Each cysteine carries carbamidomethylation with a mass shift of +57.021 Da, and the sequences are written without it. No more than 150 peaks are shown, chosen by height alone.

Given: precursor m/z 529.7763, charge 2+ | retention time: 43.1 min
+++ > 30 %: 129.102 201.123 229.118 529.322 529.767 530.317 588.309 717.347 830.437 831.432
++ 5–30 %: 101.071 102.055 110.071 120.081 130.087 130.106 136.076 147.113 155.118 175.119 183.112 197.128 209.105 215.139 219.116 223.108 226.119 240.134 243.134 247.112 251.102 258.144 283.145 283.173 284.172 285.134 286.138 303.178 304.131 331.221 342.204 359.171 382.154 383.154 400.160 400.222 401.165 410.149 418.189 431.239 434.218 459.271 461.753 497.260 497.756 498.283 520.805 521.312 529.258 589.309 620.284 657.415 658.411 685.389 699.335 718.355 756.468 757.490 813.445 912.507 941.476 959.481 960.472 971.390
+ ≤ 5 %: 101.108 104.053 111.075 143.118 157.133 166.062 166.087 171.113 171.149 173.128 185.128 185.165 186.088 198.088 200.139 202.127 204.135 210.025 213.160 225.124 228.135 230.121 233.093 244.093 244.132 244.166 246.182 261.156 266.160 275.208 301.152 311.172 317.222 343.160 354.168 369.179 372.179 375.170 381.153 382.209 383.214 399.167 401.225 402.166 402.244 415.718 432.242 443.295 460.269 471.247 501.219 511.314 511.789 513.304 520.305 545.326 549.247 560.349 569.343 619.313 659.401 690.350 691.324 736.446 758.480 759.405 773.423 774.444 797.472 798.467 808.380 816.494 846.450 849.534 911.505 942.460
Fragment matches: 175.119 y1 +R, 303.178 y2 +Q, 402.244 y3 +V, 459.271 y4 +G, 588.309 y5 +E, 717.347 y6 +E, 830.437 y7 +I, 415.718 y7^2, 959.481 y8 +E, 229.118 b2 +VE, 342.204 b3 +I, 471.247 b4 +E, 699.335 y6-H2O, 941.476 y8-H2O, 942.460 y8-NH3, 201.123 a2, 286.138 int EGV, 354.168 int EIE-H2O, 372.179 int EIE, 501.219 int EIEE, 101.071 imm Q, 102.055 imm E, 202.127 a2+i, 230.121 b2+i, 589.309 y5+i, 718.355 y6+i, 831.432 y7+i
Best hit: VEIEEGVQR - 0.99
Modifications: none
Calculated mass: 1057.5404 Da
Explained intensity: 38%
Protein: GDP-L-fucose synthase (fcl, A0A6N2RPF8)
Observed mass: 1057.538 Da

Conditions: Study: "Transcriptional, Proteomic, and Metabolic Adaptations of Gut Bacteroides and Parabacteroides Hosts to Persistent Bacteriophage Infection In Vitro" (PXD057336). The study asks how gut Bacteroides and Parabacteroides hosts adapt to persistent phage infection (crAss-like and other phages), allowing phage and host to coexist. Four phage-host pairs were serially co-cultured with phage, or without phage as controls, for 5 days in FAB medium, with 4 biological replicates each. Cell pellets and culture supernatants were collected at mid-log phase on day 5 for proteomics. The peptides result from digestion with trypsin. Which instrument and fragmentation? Orbitrap Exploris 480 and HCD.